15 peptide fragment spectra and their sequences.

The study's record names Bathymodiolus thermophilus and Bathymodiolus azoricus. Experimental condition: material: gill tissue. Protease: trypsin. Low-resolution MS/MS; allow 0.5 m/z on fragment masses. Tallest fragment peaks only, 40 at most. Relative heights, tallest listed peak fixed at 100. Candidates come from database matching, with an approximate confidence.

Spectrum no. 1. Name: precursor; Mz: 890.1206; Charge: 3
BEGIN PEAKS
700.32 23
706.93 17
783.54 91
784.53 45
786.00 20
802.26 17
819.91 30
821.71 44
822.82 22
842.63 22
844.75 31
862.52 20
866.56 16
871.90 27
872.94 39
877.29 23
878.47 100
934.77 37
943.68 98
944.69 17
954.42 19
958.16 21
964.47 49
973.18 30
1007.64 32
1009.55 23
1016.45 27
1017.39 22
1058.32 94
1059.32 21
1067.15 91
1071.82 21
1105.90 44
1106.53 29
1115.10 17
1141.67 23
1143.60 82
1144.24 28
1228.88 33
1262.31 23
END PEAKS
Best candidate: SFSTLTSGVEGSVQEFQTPNIALQK
Estimated probability: 90%
Elemental formula: C117H186N30O41; Precursor mass error: +0.3 ppm; Share of listed intensity explained: 36%; Measured neutral mass: 2667.340 Da
Marked peaks:
BEGIN PEAKS
700.32 23 <n/a>
706.93 17 <n/a>
783.54 91 <y(7)>
784.53 45 <y(7) 13C>
786.00 20 <n/a>
802.26 17 <y(14)^2>
819.91 30 <b(16)-H2O^2>
821.71 44 <n/a>
822.82 22 <n/a>
842.63 22 <n/a>
844.75 31 <n/a>
862.52 20 <b(9)-H2O>
866.56 16 <y(8)-H2O>
871.90 27 <n/a>
872.94 39 <n/a>
877.29 23 <n/a>
878.47 100 <n/a>
934.77 37 <n/a>
943.68 98 <b(18)^2>
944.69 17 <n/a>
954.42 19 <n/a>
958.16 21 <n/a>
964.47 49 <n/a>
973.18 30 <y(18)^2>
1007.64 32 <n/a>
1009.55 23 <b(10)>
1016.45 27 <y(19)^2>
1017.39 22 <n/a>
1058.32 94 <n/a>
1059.32 21 <n/a>
1067.15 91 <y(20)^2>
1071.82 21 <n/a>
1105.90 44 <b(21)^2>
1106.53 29 <n/a>
1115.10 17 <n/a>
1141.67 23 <n/a>
1143.60 82 <n/a>
1144.24 28 <n/a>
1228.88 33 <n/a>
1262.31 23 <n/a>
END PEAKS

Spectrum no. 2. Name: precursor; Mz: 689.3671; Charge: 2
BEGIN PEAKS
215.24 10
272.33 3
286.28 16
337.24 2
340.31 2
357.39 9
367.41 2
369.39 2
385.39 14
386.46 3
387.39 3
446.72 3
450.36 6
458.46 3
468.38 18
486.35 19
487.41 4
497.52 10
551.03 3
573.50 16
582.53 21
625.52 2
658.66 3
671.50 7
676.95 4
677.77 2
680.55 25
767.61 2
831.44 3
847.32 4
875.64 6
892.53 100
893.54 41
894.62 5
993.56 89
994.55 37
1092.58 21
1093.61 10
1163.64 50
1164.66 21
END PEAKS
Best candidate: TIAVTPDFSEVAK
Estimated probability: 99%
Elemental formula: C62H100N14O21; Precursor mass error: +0.7 ppm; Share of listed intensity explained: 87%; Measured neutral mass: 1376.720 Da
Marked peaks:
BEGIN PEAKS
215.24 10 <b(2)>
272.33 3 <n/a>
286.28 16 <b(3)>
337.24 2 <n/a>
340.31 2 <n/a>
357.39 9 <a(4)>
367.41 2 <b(4)-H2O>
369.39 2 <n/a>
385.39 14 <b(4)>
386.46 3 <b(4) 13C>
387.39 3 <n/a>
446.72 3 <y(8)^2>
450.36 6 <n/a>
458.46 3 <a(5)>
468.38 18 <b(5)-H2O>
486.35 19 <b(5)>
487.41 4 <b(5) 13C>
497.52 10 <y(9)^2>
551.03 3 <n/a>
573.50 16 <y(11)-H2O^2>
582.53 21 <y(11)^2>
625.52 2 <n/a>
658.66 3 <n/a>
671.50 7 <n/a>
676.95 4 <n/a>
677.77 2 <n/a>
680.55 25 <n/a>
767.61 2 <n/a>
831.44 3 <n/a>
847.32 4 <n/a>
875.64 6 <y(8)-NH3>
892.53 100 <y(8)>
893.54 41 <y(8) 13C>
894.62 5 <n/a>
993.56 89 <y(9)>
994.55 37 <y(9) 13C>
1092.58 21 <y(10)>
1093.61 10 <y(10) 13C>
1163.64 50 <y(11)>
1164.66 21 <y(11) 13C>
END PEAKS

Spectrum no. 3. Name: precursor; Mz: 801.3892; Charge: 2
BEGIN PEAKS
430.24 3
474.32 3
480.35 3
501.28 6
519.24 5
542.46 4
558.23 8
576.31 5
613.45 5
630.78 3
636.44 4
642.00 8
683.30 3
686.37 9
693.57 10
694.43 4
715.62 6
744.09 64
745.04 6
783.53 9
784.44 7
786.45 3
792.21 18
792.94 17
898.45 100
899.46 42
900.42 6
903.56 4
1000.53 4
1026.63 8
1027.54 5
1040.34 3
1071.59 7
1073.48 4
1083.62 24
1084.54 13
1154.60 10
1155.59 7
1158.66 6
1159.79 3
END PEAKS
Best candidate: DGFGAAGKPSYAFASR
Estimated probability: 99%
Elemental formula: C72H104N20O22; Precursor mass error: +0.3 ppm; Share of listed intensity explained: 77%; Measured neutral mass: 1600.764 Da
Marked peaks:
BEGIN PEAKS
430.24 3 <b(5)-H2O>
474.32 3 <n/a>
480.35 3 <y(4)>
501.28 6 <b(6)-H2O>
519.24 5 <b(6)>
542.46 4 <y(10)^2>
558.23 8 <b(7)-H2O>
576.31 5 <b(7)>
613.45 5 <y(12)^2>
630.78 3 <n/a>
636.44 4 <n/a>
642.00 8 <y(13)^2>
683.30 3 <n/a>
686.37 9 <b(8)-H2O>
693.57 10 <n/a>
694.43 4 <n/a>
715.62 6 <n/a>
744.09 64 <y(15)^2>
745.04 6 <n/a>
783.53 9 <b(9)-H2O or y(7)-H2O>
784.44 7 <n/a>
786.45 3 <n/a>
792.21 18 <p-H2O^2>
792.94 17 <n/a>
898.45 100 <y(8)>
899.46 42 <y(8) 13C>
900.42 6 <n/a>
903.56 4 <n/a>
1000.53 4 <n/a>
1026.63 8 <y(9)>
1027.54 5 <y(9) 13C>
1040.34 3 <n/a>
1071.59 7 <n/a>
1073.48 4 <n/a>
1083.62 24 <y(10)>
1084.54 13 <y(10) 13C>
1154.60 10 <y(11)>
1155.59 7 <y(11) 13C>
1158.66 6 <n/a>
1159.79 3 <n/a>
END PEAKS

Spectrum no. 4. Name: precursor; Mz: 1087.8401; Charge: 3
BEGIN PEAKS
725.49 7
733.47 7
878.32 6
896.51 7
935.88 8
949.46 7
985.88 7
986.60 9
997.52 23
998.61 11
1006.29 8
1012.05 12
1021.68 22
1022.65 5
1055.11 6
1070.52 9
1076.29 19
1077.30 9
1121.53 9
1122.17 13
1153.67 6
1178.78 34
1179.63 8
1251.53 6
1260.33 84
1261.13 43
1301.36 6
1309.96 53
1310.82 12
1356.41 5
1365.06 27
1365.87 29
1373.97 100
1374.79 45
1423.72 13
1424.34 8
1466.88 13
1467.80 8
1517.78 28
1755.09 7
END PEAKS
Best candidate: VETSVQVYDAQATDGGDKDEGVTYSVTGGANK
Estimated probability: 90%
Elemental formula: C136H213N37O56; Precursor mass error: +0.9 ppm; Share of listed intensity explained: 58%; Measured neutral mass: 3260.498 Da
Marked peaks:
BEGIN PEAKS
725.49 7 <b(7)-H2O>
733.47 7 <y(8)>
878.32 6 <n/a>
896.51 7 <y(9)>
935.88 8 <y(19)^2>
949.46 7 <y(28)^3>
985.88 7 <y(20)^2>
986.60 9 <n/a>
997.52 23 <y(10)>
998.61 11 <y(10) 13C>
1006.29 8 <n/a>
1012.05 12 <y(30)^3>
1021.68 22 <y(21)^2 or b(9)>
1022.65 5 <n/a>
1055.11 6 <n/a>
1070.52 9 <n/a>
1076.29 19 <n/a>
1077.30 9 <n/a>
1121.53 9 <n/a>
1122.17 13 <n/a>
1153.67 6 <y(12)>
1178.78 34 <y(24)^2>
1179.63 8 <n/a>
1251.53 6 <n/a>
1260.33 84 <y(25)^2>
1261.13 43 <n/a>
1301.36 6 <n/a>
1309.96 53 <y(26)^2>
1310.82 12 <n/a>
1356.41 5 <n/a>
1365.06 27 <y(27)-H2O^2 or y(27)-NH3^2>
1365.87 29 <n/a>
1373.97 100 <y(27)^2>
1374.79 45 <n/a>
1423.72 13 <n/a>
1424.34 8 <n/a>
1466.88 13 <y(29)^2>
1467.80 8 <n/a>
1517.78 28 <n/a>
1755.09 7 <n/a>
END PEAKS

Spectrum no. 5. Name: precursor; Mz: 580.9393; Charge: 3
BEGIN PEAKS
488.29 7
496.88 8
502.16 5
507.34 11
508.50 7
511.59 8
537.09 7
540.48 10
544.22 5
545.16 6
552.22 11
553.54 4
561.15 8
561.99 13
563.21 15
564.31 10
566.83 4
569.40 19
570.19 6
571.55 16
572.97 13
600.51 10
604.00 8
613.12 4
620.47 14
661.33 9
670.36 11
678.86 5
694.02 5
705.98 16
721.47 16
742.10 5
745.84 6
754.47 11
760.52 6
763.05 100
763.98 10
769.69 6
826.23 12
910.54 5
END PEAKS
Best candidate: TDNADNNKFTLSTDGK
Estimated probability: 99%
Elemental formula: C71H113N21O30; Precursor mass error: -0.1 ppm; Share of listed intensity explained: 37%; Measured neutral mass: 1739.796 Da
Marked peaks:
BEGIN PEAKS
488.29 7 <n/a>
496.88 8 <n/a>
502.16 5 <n/a>
507.34 11 <y(5)>
508.50 7 <n/a>
511.59 8 <n/a>
537.09 7 <n/a>
540.48 10 <n/a>
544.22 5 <n/a>
545.16 6 <n/a>
552.22 11 <n/a>
553.54 4 <n/a>
561.15 8 <n/a>
561.99 13 <n/a>
563.21 15 <n/a>
564.31 10 <n/a>
566.83 4 <n/a>
569.40 19 <n/a>
570.19 6 <n/a>
571.55 16 <n/a>
572.97 13 <n/a>
600.51 10 <n/a>
604.00 8 <n/a>
613.12 4 <n/a>
620.47 14 <y(6)>
661.33 9 <n/a>
670.36 11 <y(12)^2>
678.86 5 <n/a>
694.02 5 <n/a>
705.98 16 <y(13)^2>
721.47 16 <y(7)>
742.10 5 <n/a>
745.84 6 <n/a>
754.47 11 <n/a>
760.52 6 <n/a>
763.05 100 <y(14)^2>
763.98 10 <n/a>
769.69 6 <n/a>
826.23 12 <n/a>
910.54 5 <n/a>
END PEAKS

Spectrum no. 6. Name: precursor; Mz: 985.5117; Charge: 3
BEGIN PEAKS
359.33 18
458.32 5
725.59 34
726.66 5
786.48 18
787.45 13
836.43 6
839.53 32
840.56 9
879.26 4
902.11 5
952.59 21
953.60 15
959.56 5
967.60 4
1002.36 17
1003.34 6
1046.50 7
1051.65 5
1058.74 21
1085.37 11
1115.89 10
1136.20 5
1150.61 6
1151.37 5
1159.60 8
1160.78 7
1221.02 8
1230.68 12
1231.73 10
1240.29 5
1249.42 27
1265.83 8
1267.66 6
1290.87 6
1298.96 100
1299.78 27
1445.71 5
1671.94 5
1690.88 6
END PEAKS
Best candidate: ISPIEDMPYLADGSTVDVVLNPLGVPSR
Estimated probability: 90%
Elemental formula: C131H212N32O43S; Precursor mass error: +0.9 ppm; Share of listed intensity explained: 79%; Measured neutral mass: 2953.513 Da
Marked peaks:
BEGIN PEAKS
359.33 18 <y(3)>
458.32 5 <y(4)>
725.59 34 <y(7)>
726.66 5 <y(7) 13C>
786.48 18 <b(7)>
787.45 13 <n/a>
836.43 6 <b(16)-H2O^2>
839.53 32 <y(8)>
840.56 9 <y(8) 13C>
879.26 4 <n/a>
902.11 5 <n/a>
952.59 21 <y(9)>
953.60 15 <y(9) 13C>
959.56 5 <n/a>
967.60 4 <n/a>
1002.36 17 <b(19)^2>
1003.34 6 <n/a>
1046.50 7 <b(9)>
1051.65 5 <y(10)>
1058.74 21 <b(20)^2>
1085.37 11 <y(21)^2>
1115.89 10 <b(21)^2>
1136.20 5 <n/a>
1150.61 6 <n/a>
1151.37 5 <n/a>
1159.60 8 <b(10)>
1160.78 7 <b(10) 13C>
1221.02 8 <n/a>
1230.68 12 <b(11)>
1231.73 10 <b(11) 13C>
1240.29 5 <b(24)-H2O^2>
1249.42 27 <b(24)^2>
1265.83 8 <y(12)>
1267.66 6 <n/a>
1290.87 6 <n/a>
1298.96 100 <b(25)^2>
1299.78 27 <n/a>
1445.71 5 <n/a>
1671.94 5 <b(16)-H2O>
1690.88 6 <n/a>
END PEAKS

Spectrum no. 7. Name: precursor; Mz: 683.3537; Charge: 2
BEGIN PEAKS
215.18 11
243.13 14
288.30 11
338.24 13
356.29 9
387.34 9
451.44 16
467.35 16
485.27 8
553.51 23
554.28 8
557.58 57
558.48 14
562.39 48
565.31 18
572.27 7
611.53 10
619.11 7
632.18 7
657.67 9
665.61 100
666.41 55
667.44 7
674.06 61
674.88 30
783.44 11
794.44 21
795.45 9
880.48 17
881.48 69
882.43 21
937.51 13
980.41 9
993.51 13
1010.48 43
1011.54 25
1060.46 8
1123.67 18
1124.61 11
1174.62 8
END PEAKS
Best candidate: EIIESQTNYLR
Estimated probability: 99%
Elemental formula: C59H96N16O21; Precursor mass error: -0.5 ppm; Share of listed intensity explained: 67%; Measured neutral mass: 1364.693 Da
Marked peaks:
BEGIN PEAKS
215.18 11 <a(2)>
243.13 14 <b(2)>
288.30 11 <y(2)>
338.24 13 <b(3)-H2O>
356.29 9 <b(3)>
387.34 9 <n/a>
451.44 16 <y(3)>
467.35 16 <b(4)-H2O>
485.27 8 <b(4)>
553.51 23 <y(9)-H2O^2>
554.28 8 <n/a>
557.58 57 <n/a>
558.48 14 <n/a>
562.39 48 <y(9)^2>
565.31 18 <y(4)>
572.27 7 <b(5)>
611.53 10 <n/a>
619.11 7 <y(10)^2>
632.18 7 <n/a>
657.67 9 <n/a>
665.61 100 <n/a>
666.41 55 <y(5)>
667.44 7 <y(5) 13C>
674.06 61 <p-H2O^2>
674.88 30 <n/a>
783.44 11 <b(7)-H2O>
794.44 21 <y(6)>
795.45 9 <y(6) 13C>
880.48 17 <n/a>
881.48 69 <y(7)>
882.43 21 <y(7) 13C>
937.51 13 <n/a>
980.41 9 <n/a>
993.51 13 <y(8)-NH3>
1010.48 43 <y(8)>
1011.54 25 <y(8) 13C>
1060.46 8 <b(9)-H2O>
1123.67 18 <y(9)>
1124.61 11 <y(9) 13C>
1174.62 8 <b(10)-NH3>
END PEAKS

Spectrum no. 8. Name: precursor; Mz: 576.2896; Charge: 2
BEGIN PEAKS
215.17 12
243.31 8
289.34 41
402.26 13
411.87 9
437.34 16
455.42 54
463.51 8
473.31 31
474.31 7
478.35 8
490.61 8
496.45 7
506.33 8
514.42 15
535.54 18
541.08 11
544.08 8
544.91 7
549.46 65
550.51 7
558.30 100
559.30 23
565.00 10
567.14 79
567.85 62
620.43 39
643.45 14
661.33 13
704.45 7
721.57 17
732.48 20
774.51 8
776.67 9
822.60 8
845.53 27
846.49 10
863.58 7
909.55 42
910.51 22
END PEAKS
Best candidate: ELSTTM(+15.99)ALNR
Estimated probability: 99%
Elemental formula: C46H82N14O18S; Precursor mass error: -0.5 ppm; Share of listed intensity explained: 55%; Measured neutral mass: 1150.565 Da
Marked peaks:
BEGIN PEAKS
215.17 12 <a(2)>
243.31 8 <b(2)>
289.34 41 <y(2)>
402.26 13 <y(3)>
411.87 9 <y(7)^2>
437.34 16 <n/a>
455.42 54 <y(8)^2 or y(4)-H2O>
463.51 8 <n/a>
473.31 31 <y(4)>
474.31 7 <y(4) 13C>
478.35 8 <n/a>
490.61 8 <n/a>
496.45 7 <n/a>
506.33 8 <n/a>
514.42 15 <b(5)-H2O>
535.54 18 <n/a>
541.08 11 <n/a>
544.08 8 <n/a>
544.91 7 <n/a>
549.46 65 <n/a>
550.51 7 <n/a>
558.30 100 <n/a>
559.30 23 <n/a>
565.00 10 <n/a>
567.14 79 <p-H2O^2>
567.85 62 <n/a>
620.43 39 <y(5)>
643.45 14 <n/a>
661.33 13 <b(6)-H2O>
704.45 7 <y(6)-NH3>
721.57 17 <y(6)>
732.48 20 <b(7)-H2O>
774.51 8 <n/a>
776.67 9 <n/a>
822.60 8 <y(7)>
845.53 27 <b(8)-H2O>
846.49 10 <b(8)-H2O 13C>
863.58 7 <b(8)>
909.55 42 <y(8)>
910.51 22 <y(8) 13C>
END PEAKS

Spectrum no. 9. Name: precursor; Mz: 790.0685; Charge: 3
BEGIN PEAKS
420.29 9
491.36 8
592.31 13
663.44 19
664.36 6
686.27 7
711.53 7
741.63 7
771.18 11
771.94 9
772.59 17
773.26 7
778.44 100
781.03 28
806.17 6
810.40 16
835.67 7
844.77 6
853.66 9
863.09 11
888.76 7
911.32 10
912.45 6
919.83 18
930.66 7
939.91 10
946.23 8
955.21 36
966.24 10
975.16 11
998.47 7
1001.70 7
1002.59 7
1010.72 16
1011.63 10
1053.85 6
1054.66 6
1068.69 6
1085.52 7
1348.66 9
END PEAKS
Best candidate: MTNIALNKPTAQSSTFATAASSR
Estimated probability: 99%
Elemental formula: C99H166N30O35S; Precursor mass error: -0.7 ppm; Share of listed intensity explained: 53%; Measured neutral mass: 2367.184 Da
Marked peaks:
BEGIN PEAKS
420.29 9 <y(4)>
491.36 8 <y(5)>
592.31 13 <y(6)>
663.44 19 <y(7)>
664.36 6 <y(7) 13C>
686.27 7 <n/a>
711.53 7 <n/a>
741.63 7 <n/a>
771.18 11 <b(15)-H2O^2>
771.94 9 <n/a>
772.59 17 <n/a>
773.26 7 <n/a>
778.44 100 <n/a>
781.03 28 <n/a>
806.17 6 <y(16)^2>
810.40 16 <y(8)>
835.67 7 <n/a>
844.77 6 <n/a>
853.66 9 <b(16)^2>
863.09 11 <y(17)^2>
888.76 7 <n/a>
911.32 10 <y(9)>
912.45 6 <y(9) 13C>
919.83 18 <y(18)^2>
930.66 7 <b(18)-H2O^2>
939.91 10 <b(18)^2>
946.23 8 <y(19)-H2O^2>
955.21 36 <y(19)^2>
966.24 10 <b(19)-H2O^2>
975.16 11 <b(19)^2>
998.47 7 <y(10)>
1001.70 7 <b(20)-H2O^2>
1002.59 7 <n/a>
1010.72 16 <b(20)^2>
1011.63 10 <n/a>
1053.85 6 <n/a>
1054.66 6 <n/a>
1068.69 6 <y(21)^2>
1085.52 7 <y(11)>
1348.66 9 <n/a>
END PEAKS

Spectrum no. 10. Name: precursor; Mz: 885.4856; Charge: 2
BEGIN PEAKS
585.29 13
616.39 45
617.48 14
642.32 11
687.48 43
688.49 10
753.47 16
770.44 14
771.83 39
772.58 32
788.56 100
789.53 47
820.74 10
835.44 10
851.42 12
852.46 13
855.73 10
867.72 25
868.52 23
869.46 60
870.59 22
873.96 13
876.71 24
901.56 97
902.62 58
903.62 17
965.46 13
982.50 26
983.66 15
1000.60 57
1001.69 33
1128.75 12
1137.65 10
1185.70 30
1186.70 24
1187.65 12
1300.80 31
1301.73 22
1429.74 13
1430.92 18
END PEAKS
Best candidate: INLEDGQVITAGEVLAK
Estimated probability: 99%
Elemental formula: C77H132N20O27; Precursor mass error: -0.2 ppm; Share of listed intensity explained: 84%; Measured neutral mass: 1768.957 Da
Marked peaks:
BEGIN PEAKS
585.29 13 <b(5)>
616.39 45 <y(6)>
617.48 14 <y(6) 13C>
642.32 11 <b(6)>
687.48 43 <y(7)>
688.49 10 <y(7) 13C>
753.47 16 <b(7)-NH3>
770.44 14 <b(7)>
771.83 39 <y(15)^2>
772.58 32 <n/a>
788.56 100 <y(8)>
789.53 47 <y(8) 13C>
820.74 10 <n/a>
835.44 10 <n/a>
851.42 12 <b(8)-H2O>
852.46 13 <b(8)-NH3>
855.73 10 <n/a>
867.72 25 <n/a>
868.52 23 <n/a>
869.46 60 <b(8)>
870.59 22 <b(8) 13C>
873.96 13 <n/a>
876.71 24 <p-H2O^2>
901.56 97 <y(9)>
902.62 58 <y(9) 13C>
903.62 17 <n/a>
965.46 13 <b(9)-NH3>
982.50 26 <b(9)>
983.66 15 <b(9) 13C>
1000.60 57 <y(10)>
1001.69 33 <y(10) 13C>
1128.75 12 <y(11)>
1137.65 10 <b(11)-NH3>
1185.70 30 <y(12)>
1186.70 24 <y(12) 13C>
1187.65 12 <n/a>
1300.80 31 <y(13)>
1301.73 22 <y(13) 13C>
1429.74 13 <y(14)>
1430.92 18 <n/a>
END PEAKS

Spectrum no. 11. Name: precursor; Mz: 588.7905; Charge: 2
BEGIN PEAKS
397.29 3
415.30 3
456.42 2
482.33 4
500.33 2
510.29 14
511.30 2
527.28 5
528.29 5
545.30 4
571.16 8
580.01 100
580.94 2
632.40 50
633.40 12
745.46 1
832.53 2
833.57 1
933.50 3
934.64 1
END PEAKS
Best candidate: QDTSIPTDATK
Estimated probability: 90%
Elemental formula: C48H81N13O21; Precursor mass error: -0.5 ppm; Share of listed intensity explained: 81%; Measured neutral mass: 1175.566 Da
Marked peaks:
BEGIN PEAKS
397.29 3 <n/a>
415.30 3 <b(4)-NH3>
456.42 2 <n/a>
482.33 4 <n/a>
500.33 2 <n/a>
510.29 14 <n/a>
511.30 2 <n/a>
527.28 5 <b(5)-H2O>
528.29 5 <n/a>
545.30 4 <b(5)>
571.16 8 <n/a>
580.01 100 <p-H2O^2>
580.94 2 <n/a>
632.40 50 <y(6)>
633.40 12 <y(6) 13C>
745.46 1 <y(7)>
832.53 2 <y(8)>
833.57 1 <y(8) 13C>
933.50 3 <y(9)>
934.64 1 <y(9) 13C>
END PEAKS

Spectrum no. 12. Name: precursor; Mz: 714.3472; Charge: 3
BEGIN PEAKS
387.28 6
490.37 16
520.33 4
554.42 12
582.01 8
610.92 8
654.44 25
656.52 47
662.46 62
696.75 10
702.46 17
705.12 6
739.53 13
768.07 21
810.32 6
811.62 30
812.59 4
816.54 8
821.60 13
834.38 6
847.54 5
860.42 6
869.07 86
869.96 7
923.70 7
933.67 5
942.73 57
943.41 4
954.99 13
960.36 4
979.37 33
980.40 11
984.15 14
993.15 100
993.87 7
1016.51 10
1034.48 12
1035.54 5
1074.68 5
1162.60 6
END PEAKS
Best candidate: GVTFDSGGISLKPGTAMDEMK
Estimated probability: 99%
Elemental formula: C91H149N23O32S2; Precursor mass error: +0.8 ppm; Share of listed intensity explained: 78%; Measured neutral mass: 2140.020 Da
Marked peaks:
BEGIN PEAKS
387.28 6 <b(4)-H2O>
490.37 16 <y(9)^2>
520.33 4 <b(5)>
554.42 12 <y(10)^2>
582.01 8 <b(12)^2>
610.92 8 <y(11)^2>
654.44 25 <y(12)^2>
656.52 47 <n/a>
662.46 62 <y(19)^3>
696.75 10 <n/a>
702.46 17 <n/a>
705.12 6 <n/a>
739.53 13 <y(14)^2>
768.07 21 <y(15)^2>
810.32 6 <b(17)^2>
811.62 30 <y(16)^2>
812.59 4 <n/a>
816.54 8 <b(9)-H2O>
821.60 13 <n/a>
834.38 6 <b(9)>
847.54 5 <n/a>
860.42 6 <n/a>
869.07 86 <y(17)^2>
869.96 7 <n/a>
923.70 7 <n/a>
933.67 5 <y(18)-H2O^2>
942.73 57 <y(18)^2>
943.41 4 <n/a>
954.99 13 <n/a>
960.36 4 <n/a>
979.37 33 <y(9)>
980.40 11 <y(9) 13C>
984.15 14 <y(19)-H2O^2>
993.15 100 <y(19)^2>
993.87 7 <n/a>
1016.51 10 <b(11)-H2O>
1034.48 12 <b(11)>
1035.54 5 <b(11) 13C>
1074.68 5 <n/a>
1162.60 6 <b(12)>
END PEAKS

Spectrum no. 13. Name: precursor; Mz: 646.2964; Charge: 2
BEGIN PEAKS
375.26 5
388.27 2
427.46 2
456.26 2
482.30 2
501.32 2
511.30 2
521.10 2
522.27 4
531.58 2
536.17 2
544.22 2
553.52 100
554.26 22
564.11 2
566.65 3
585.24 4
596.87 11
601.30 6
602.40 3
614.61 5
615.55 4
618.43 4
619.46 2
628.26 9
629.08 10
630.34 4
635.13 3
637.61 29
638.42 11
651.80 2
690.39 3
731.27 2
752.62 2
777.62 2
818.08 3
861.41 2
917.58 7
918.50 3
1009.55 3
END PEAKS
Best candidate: VSPM(+15.99)GNPAM(+15.99)PMK
Estimated probability: 95%
Elemental formula: C53H90N14O17S3; Precursor mass error: +0.9 ppm; Share of listed intensity explained: 58%; Measured neutral mass: 1290.578 Da
Marked peaks:
BEGIN PEAKS
375.26 5 <y(3)>
388.27 2 <n/a>
427.46 2 <n/a>
456.26 2 <n/a>
482.30 2 <n/a>
501.32 2 <n/a>
511.30 2 <n/a>
521.10 2 <n/a>
522.27 4 <y(4)>
531.58 2 <n/a>
536.17 2 <n/a>
544.22 2 <n/a>
553.52 100 <y(10)^2>
554.26 22 <n/a>
564.11 2 <n/a>
566.65 3 <n/a>
585.24 4 <b(6)-NH3>
596.87 11 <y(11)^2>
601.30 6 <n/a>
602.40 3 <n/a>
614.61 5 <n/a>
615.55 4 <n/a>
618.43 4 <n/a>
619.46 2 <n/a>
628.26 9 <n/a>
629.08 10 <n/a>
630.34 4 <n/a>
635.13 3 <n/a>
637.61 29 <p-H2O^2>
638.42 11 <n/a>
651.80 2 <n/a>
690.39 3 <y(6)>
731.27 2 <n/a>
752.62 2 <n/a>
777.62 2 <n/a>
818.08 3 <n/a>
861.41 2 <y(8)>
917.58 7 <b(9)>
918.50 3 <b(9) 13C>
1009.55 3 <n/a>
END PEAKS

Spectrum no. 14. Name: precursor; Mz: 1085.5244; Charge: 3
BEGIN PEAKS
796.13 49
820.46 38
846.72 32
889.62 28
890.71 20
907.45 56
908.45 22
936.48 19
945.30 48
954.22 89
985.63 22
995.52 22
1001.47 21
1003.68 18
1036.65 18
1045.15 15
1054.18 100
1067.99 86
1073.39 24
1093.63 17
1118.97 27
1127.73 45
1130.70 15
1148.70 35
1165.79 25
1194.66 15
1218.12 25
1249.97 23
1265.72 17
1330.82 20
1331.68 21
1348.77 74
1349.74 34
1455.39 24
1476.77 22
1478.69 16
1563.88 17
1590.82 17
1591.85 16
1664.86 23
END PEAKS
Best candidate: GLETGTTNNIFTVQSTPVEATWSGSNNTATR
Estimated probability: 90%
Elemental formula: C137H216N40O52; Precursor mass error: +0.8 ppm; Share of listed intensity explained: 68%; Measured neutral mass: 3253.551 Da
Marked peaks:
BEGIN PEAKS
796.13 49 <y(15)^2>
820.46 38 <y(8)>
846.72 32 <y(16)^2>
889.62 28 <n/a>
890.71 20 <n/a>
907.45 56 <y(9)>
908.45 22 <y(9) 13C>
936.48 19 <n/a>
945.30 48 <n/a>
954.22 89 <y(18)^2>
985.63 22 <n/a>
995.52 22 <b(19)^2>
1001.47 21 <b(10)>
1003.68 18 <y(19)^2>
1036.65 18 <n/a>
1045.15 15 <y(20)-H2O^2>
1054.18 100 <y(20)^2>
1067.99 86 <n/a>
1073.39 24 <n/a>
1093.63 17 <y(10)>
1118.97 27 <n/a>
1127.73 45 <y(21)^2>
1130.70 15 <n/a>
1148.70 35 <b(11)>
1165.79 25 <b(22)-H2O^2>
1194.66 15 <y(11)>
1218.12 25 <b(23)^2>
1249.97 23 <n/a>
1265.72 17 <y(12)>
1330.82 20 <n/a>
1331.68 21 <b(13)-NH3>
1348.77 74 <b(13) or y(25)^2>
1349.74 34 <n/a>
1455.39 24 <n/a>
1476.77 22 <b(14)>
1478.69 16 <y(28)^2>
1563.88 17 <b(15)>
1590.82 17 <y(15)>
1591.85 16 <y(15) 13C>
1664.86 23 <b(16)>
END PEAKS

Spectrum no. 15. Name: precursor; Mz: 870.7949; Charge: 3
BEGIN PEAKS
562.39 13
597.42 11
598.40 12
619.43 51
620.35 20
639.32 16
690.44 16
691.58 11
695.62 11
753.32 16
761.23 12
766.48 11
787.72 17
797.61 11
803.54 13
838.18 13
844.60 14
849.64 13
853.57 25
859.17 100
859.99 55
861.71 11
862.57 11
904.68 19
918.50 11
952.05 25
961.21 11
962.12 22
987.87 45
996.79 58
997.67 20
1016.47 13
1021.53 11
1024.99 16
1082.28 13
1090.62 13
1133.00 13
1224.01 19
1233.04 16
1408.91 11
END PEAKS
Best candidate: QTQTQVGIHTVTIIATDIAGNTAEK
Estimated probability: 90%
Elemental formula: C111H188N32O40; Precursor mass error: -1.2 ppm; Share of listed intensity explained: 46%; Measured neutral mass: 2609.363 Da
Marked peaks:
BEGIN PEAKS
562.39 13 <y(5)>
597.42 11 <b(11)^2>
598.40 12 <n/a>
619.43 51 <y(6)>
620.35 20 <y(6) 13C>
639.32 16 <n/a>
690.44 16 <y(7)>
691.58 11 <n/a>
695.62 11 <b(13)-H2O^2>
753.32 16 <n/a>
761.23 12 <b(14)^2>
766.48 11 <n/a>
787.72 17 <b(15)-H2O^2>
797.61 11 <n/a>
803.54 13 <y(8)>
838.18 13 <b(16)-H2O^2>
844.60 14 <n/a>
849.64 13 <n/a>
853.57 25 <n/a>
859.17 100 <n/a>
859.99 55 <n/a>
861.71 11 <n/a>
862.57 11 <n/a>
904.68 19 <b(17)^2>
918.50 11 <y(9)>
952.05 25 <n/a>
961.21 11 <b(18)^2>
962.12 22 <n/a>
987.87 45 <b(19)-H2O^2>
996.79 58 <b(19)^2>
997.67 20 <n/a>
1016.47 13 <n/a>
1021.53 11 <n/a>
1024.99 16 <n/a>
1082.28 13 <b(21)^2>
1090.62 13 <y(11)>
1133.00 13 <b(22)^2>
1224.01 19 <n/a>
1233.04 16 <b(24)^2 or y(24)-H2O^2>
1408.91 11 <n/a>
END PEAKS